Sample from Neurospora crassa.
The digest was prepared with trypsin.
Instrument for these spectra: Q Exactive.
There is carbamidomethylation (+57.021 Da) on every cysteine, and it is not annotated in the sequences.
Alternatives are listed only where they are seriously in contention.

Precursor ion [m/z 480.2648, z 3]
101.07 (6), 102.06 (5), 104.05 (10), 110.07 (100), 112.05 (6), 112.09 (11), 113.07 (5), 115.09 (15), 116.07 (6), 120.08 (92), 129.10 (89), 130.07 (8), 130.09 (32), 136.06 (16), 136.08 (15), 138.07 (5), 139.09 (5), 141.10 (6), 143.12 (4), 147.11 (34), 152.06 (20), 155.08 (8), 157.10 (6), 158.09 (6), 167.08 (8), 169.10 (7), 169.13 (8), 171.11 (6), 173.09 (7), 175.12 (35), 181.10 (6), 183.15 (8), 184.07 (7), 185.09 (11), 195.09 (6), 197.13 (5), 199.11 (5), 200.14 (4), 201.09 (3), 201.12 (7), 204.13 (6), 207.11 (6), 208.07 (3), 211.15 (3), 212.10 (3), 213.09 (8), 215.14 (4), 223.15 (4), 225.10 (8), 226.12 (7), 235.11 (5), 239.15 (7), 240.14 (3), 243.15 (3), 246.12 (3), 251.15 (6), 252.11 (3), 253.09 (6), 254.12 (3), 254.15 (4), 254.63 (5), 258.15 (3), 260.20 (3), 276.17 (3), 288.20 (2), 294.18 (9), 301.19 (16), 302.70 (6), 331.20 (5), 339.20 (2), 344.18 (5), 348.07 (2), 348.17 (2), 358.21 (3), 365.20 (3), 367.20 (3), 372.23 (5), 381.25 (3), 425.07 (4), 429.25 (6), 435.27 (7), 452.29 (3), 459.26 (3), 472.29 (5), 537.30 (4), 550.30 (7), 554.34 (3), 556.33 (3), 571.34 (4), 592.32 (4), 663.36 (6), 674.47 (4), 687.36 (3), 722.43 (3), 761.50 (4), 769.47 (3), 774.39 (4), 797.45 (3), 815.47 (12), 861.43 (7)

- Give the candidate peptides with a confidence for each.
  LNHINALAYGPQK (99%)

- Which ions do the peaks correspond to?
  147.11 -> y1, 372.23 -> y3, 429.25 -> y4, 365.20 -> b3, 592.32 -> b5, 663.36 -> b6, 129.10 -> y1-H2O, 130.09 -> y1-NH3, 258.15 -> y2-NH3, 348.17 -> b3-NH3, 200.14 -> a2, 101.07 -> imm(Q), 110.07 -> imm(H), 136.08 -> imm(Y)

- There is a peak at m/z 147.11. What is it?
  The ion y1 accounts for m/z 147.11: the last residue (K), charge 1+.

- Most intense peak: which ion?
  The ion imm(H) gives the peak at m/z 110.07; it corresponds to the immonium ion of histidine.

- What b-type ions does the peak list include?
  b3, b5 and b6.